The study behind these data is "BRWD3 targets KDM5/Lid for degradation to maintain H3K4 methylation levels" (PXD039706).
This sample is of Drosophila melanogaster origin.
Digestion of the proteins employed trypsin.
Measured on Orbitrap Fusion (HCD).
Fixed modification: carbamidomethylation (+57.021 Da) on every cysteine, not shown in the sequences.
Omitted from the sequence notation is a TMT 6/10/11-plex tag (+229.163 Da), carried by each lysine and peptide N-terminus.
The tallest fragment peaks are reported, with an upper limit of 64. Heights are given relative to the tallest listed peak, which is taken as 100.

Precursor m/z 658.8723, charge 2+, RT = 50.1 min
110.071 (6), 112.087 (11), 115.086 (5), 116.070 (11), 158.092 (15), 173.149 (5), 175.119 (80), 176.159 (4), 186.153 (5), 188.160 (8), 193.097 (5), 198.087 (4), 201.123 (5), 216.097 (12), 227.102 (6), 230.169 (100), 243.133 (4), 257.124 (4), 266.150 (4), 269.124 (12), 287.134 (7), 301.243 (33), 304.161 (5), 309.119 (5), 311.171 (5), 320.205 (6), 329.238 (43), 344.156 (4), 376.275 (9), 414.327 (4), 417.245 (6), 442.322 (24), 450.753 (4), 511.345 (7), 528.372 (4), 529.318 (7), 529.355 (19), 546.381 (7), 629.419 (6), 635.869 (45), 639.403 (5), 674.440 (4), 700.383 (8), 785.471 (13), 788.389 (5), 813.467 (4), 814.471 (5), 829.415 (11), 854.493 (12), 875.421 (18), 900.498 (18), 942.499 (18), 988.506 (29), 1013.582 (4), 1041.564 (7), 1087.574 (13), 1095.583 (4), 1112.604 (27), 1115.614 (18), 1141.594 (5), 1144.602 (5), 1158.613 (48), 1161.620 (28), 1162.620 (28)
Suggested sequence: VISQQS[Formyl]LER
Estimated confidence: fairly confident, 90%
Mods: formylation on S6
Chemical formula: C53[13C]4H98N15[15N]O19
Share of listed intensity explained: 51%
Bonds covered: 7 of 8
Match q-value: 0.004
Ions assigned: 112.087 [imm(R-NH3)] | 158.092 [y1-NH3] | 175.119 [y1] | 230.169 [cleaved tag] | 287.134 [y2-NH3] | 301.243 [a1] | 304.161 [y2] | 329.238 [b1] | 344.156 [internal-SQQ] | 414.327 [a2] | 417.245 [y3] | 442.322 [b2] | 511.345 [b3-H2O] | 529.355 [b3] | 639.403 [b4-H2O] | 785.471 [b5] | 788.389 [y6] | 875.421 [y7] | 900.498 [b6] | 988.506 [y8] | 1013.582 [b7]